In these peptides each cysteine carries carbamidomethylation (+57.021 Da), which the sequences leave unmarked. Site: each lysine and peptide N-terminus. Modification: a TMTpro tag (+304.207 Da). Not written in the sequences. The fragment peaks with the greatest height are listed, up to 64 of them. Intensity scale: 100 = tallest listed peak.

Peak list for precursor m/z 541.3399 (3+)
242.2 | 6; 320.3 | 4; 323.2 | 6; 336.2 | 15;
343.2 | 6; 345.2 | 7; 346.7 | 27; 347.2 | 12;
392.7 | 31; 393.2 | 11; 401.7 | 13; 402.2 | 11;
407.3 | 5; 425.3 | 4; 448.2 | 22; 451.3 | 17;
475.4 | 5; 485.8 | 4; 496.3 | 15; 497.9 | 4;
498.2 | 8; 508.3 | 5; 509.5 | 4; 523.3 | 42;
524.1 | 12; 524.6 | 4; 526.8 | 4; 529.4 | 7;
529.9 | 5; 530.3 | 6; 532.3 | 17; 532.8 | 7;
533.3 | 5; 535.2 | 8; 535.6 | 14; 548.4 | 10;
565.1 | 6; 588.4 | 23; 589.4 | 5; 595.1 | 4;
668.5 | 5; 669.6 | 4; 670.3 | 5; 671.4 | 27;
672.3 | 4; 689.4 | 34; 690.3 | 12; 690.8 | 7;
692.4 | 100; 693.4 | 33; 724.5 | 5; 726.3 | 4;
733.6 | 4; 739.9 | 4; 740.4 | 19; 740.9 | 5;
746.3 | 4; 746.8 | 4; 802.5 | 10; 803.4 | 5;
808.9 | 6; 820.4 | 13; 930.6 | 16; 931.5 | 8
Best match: IGITLQPVALHR
Posterior probability: 99%
Mods: only the fixed ones; Elemental formula: C68[13C]7H129N19[15N]2O18; Calculated monoisotopic mass: 1621.0000 Da; Share of listed intensity explained: 49%; Cleavages seen: 8 of 11; Species: Homo sapiens; Residues the ladder does not order: I1-G2, P7-V8, L10-H11
Labelled peaks:
y6	692.4
b4	689.4
y6 iso1	693.4
b4-H2O	671.4
y6^2	346.7
b3	588.4
b6	930.6
y4	496.3
prec-H2O^3	535.6
b5^2 or y7-H2O^2	401.7
y7	820.4
b4 iso1	690.3
b5	802.5
b6 iso1	931.5
b2	475.4
b11^2	724.5
y3-H2O	407.3
b3 iso1	589.4
b4-H2O iso1	672.3
y3	425.3

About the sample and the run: Taxon: Homo sapiens. Peptides were generated by digestion with trypsin. Fragmentation | CID. The fragment scans are low resolution (about ±0.5 m/z).